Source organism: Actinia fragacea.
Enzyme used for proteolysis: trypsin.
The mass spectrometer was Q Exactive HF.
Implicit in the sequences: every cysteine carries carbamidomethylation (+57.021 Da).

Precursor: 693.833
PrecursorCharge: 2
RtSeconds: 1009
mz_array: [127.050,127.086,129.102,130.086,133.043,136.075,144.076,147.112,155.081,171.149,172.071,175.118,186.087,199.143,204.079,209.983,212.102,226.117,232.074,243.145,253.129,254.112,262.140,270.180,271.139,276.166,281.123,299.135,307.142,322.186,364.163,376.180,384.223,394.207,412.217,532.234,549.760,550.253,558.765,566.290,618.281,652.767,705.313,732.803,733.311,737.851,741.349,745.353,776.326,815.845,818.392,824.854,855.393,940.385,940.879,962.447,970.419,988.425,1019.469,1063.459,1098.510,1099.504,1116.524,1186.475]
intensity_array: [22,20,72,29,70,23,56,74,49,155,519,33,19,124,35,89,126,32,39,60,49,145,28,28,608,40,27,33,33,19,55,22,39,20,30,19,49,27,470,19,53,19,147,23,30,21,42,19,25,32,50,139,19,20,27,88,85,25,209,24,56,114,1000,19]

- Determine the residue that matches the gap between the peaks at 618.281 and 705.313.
  Taking the difference yields 87.032, in agreement with serine (S), residue mass 87.032.

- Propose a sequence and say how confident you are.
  {"NGVPGGSLSNQNDK": "99%"}

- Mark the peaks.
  [(147.112, "y1"), (262.140, "y2"), (376.180, "y3"), (618.281, "y5"), (705.313, "y6"), (818.392, "y7"), (962.447, "y9"), (1019.469, "y10"), (1116.524, "y11"), (558.765, "y11++"), (172.071, "b2"), (271.139, "b3"), (129.102, "y1-H2O"), (130.086, "y1-NH3"), (1098.510, "y11-H2O"), (1099.504, "y11-NH3"), (549.760, "y11-H2O++"), (550.253, "y11-NH3++"), (253.129, "b3-H2O"), (254.112, "b3-NH3"), (144.076, "a2"), (243.145, "a3"), (127.086, "PG-CO internal"), (155.081, "PG internal"), (212.102, "PGG internal"), (299.135, "PGGS internal"), (412.217, "PGGSL internal")]

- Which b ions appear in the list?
  b2 and b3.

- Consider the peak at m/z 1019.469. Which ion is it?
  The ion y10 gives the peak at m/z 1019.469; it corresponds to the last 10 residues (GGSLSNQNDK), charge 1+.